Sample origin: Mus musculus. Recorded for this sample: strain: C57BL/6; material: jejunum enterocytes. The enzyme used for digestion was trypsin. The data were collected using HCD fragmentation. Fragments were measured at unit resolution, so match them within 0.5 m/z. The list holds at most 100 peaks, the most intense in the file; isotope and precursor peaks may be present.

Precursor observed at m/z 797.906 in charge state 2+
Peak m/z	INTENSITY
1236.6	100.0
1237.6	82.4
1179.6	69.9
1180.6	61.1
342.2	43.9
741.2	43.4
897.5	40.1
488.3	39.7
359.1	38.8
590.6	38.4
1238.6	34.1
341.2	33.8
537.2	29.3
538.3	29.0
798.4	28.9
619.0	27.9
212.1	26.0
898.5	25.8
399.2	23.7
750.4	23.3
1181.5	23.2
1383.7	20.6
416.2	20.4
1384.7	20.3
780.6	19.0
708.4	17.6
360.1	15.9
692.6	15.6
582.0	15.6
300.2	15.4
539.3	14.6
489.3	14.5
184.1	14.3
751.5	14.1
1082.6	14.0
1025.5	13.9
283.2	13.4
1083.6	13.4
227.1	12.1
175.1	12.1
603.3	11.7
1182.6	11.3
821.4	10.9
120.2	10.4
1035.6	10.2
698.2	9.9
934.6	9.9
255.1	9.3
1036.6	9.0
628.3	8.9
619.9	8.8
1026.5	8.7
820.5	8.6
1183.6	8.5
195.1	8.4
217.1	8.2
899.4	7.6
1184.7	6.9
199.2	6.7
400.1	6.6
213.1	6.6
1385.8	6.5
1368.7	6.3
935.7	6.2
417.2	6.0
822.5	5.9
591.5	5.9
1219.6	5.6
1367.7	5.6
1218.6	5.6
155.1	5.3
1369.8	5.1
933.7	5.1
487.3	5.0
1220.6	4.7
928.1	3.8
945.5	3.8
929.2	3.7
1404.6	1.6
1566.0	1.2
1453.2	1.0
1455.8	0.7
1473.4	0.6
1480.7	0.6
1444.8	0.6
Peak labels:
- y1 +R, 175.1
- y4 +LSI, 488.3
- y5 +D, 603.3
- y6 +F, 750.4
- y7 +F, 897.5
- y8 +Q, 1025.5
- y9 +G, 1082.6
- y10 +P, 1179.6
- y10++, 590.6
- y11 +G, 1236.6
- y11++, 619.0
- y12 +F, 1383.7
- y12++, 692.6
- y13++ +P, 741.2
- b2 +NP, 212.1
- b3 +F, 359.1
- b4 +G, 416.2
- b7 +PGQ, 698.2
- y11-H2O, 1218.6
- y11-NH3, 1219.6
- b2-NH3, 195.1
- b3-H2O, 341.2
- b3-NH3, 342.2
- b4-NH3, 399.2
- a2, 184.1
- b4-NH3 M+1, 400.1
- b4 M+1, 417.2
- y4 M+1, 489.3
- y6 M+1, 751.5
- y7 M+1, 898.5
- y8 M+1, 1026.5
- y10 M+1, 1180.6
- y11 M+1, 1237.6
- y12 M+1, 1384.7
Match: NPFGPGQFFDLSIR
Reliability: 0.99
Other candidates: none in contention
PTMs: none
Formula: C75H107N19O20
Calculated mass: 1593.7940 Da
Explained intensity: 65%
Backbone bonds with an ion: 11 of 13
Measured neutral mass: 1593.797 Da
Residues whose order the peaks leave open: L11-I13